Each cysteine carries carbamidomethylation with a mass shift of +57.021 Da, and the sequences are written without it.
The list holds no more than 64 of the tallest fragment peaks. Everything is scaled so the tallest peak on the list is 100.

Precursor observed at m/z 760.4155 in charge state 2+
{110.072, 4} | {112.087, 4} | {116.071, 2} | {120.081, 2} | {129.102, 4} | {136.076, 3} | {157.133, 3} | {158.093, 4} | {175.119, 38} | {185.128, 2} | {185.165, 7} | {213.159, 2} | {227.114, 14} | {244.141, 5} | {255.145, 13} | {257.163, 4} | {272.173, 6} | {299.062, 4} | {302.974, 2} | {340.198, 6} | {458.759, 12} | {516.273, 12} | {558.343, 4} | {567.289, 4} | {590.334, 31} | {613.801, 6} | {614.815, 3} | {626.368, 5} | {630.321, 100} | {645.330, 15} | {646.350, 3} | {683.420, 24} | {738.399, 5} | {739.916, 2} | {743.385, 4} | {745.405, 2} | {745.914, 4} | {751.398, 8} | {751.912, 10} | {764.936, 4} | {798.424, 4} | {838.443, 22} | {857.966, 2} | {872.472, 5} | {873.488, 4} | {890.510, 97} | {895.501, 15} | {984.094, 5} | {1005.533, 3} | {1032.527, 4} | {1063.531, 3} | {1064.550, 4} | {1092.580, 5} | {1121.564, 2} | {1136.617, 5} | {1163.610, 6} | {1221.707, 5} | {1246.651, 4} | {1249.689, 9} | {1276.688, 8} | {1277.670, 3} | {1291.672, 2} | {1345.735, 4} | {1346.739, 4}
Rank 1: SRLASDPAYATLVR - 0.99
Chemical formula: C66H110N20O21
Monoisotopic mass: 1518.8154 Da
Mass error: +0.7 ppm
Bond coverage: 10 of 13
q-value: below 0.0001
Measured neutral mass: 1518.816 Da
Ion assignments: 112.087 -> immonium R-NH3; 136.076 -> immonium Y; 157.133 -> internal LA-CO; 158.093 -> y1-NH3; 175.119 -> y1; 185.128 -> internal LA; 185.165 -> internal LV-CO; 213.159 -> internal LV; 227.114 -> b2-NH3; 244.141 -> b2; 257.163 -> y2-NH3; 340.198 -> b3-NH3; 567.289 -> b11^2; 614.815 -> b12-H2O^2; 630.321 -> b6; 751.398 -> precursor-H2O^2; 751.912 -> precursor-NH3^2; 798.424 -> b8; 873.488 -> y8-NH3; 890.510 -> y8; 1005.533 -> y9; 1032.527 -> b10; 1092.580 -> y10; 1163.610 -> y11; 1246.651 -> b12; 1276.688 -> y12; 1345.735 -> b13; 1346.739 -> b13 M+1

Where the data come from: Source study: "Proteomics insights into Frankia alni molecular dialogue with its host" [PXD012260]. The sample was prepared from Frankia alni ACN14a. The digesting enzyme was trypsin. MS/MS acquired on Q Exactive.